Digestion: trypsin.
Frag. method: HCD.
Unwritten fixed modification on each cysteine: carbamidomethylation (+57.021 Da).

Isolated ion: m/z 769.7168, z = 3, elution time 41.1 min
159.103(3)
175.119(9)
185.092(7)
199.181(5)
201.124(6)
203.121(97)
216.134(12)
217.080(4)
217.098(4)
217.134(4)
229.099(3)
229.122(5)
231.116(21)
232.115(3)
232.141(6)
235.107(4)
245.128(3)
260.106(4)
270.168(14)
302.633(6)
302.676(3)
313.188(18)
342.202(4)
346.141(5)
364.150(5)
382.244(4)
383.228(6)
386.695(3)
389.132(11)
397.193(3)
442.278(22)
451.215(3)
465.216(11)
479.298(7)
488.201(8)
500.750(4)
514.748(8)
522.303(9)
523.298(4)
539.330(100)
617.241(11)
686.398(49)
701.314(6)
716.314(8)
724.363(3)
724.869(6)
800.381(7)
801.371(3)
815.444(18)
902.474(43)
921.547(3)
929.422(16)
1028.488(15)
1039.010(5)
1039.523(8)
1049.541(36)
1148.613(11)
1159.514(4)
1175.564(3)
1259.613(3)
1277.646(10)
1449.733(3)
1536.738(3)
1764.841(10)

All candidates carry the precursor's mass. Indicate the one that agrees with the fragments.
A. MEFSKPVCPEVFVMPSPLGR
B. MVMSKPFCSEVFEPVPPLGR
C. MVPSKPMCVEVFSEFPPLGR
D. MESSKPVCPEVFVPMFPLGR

It is C, MVPSKPMCVEVFSEFPPLGR.

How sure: 0.99
Peak identities: y1 at 175.119; y2 at 232.141; y4 at 442.278; y5 at 539.330; y5^2 at 270.168; y6 at 686.398; y7 at 815.444; y8 at 902.474; y9 at 1049.541; y10 at 1148.613; y11 at 1277.646; y13 at 1536.738; y15 at 1764.841; y18^2 at 1039.010; b2 at 231.116; y5-NH3 at 522.303; b4-H2O at 397.193; a2 at 203.121; internal PS at 185.092; internal SK at 216.134; internal SE at 217.080; internal FS-H2O at 217.098; internal FP-CO at 217.134; internal PM at 229.099; internal FS at 235.107; internal FP at 245.128; internal CV at 260.106; internal PSK at 313.188; internal FSE-H2O at 346.141; internal FSE at 364.150; internal PMC at 389.132; internal PMCV at 488.201; internal PMCVE at 617.241; internal PSKPMC at 701.314; internal PMCVEV at 716.314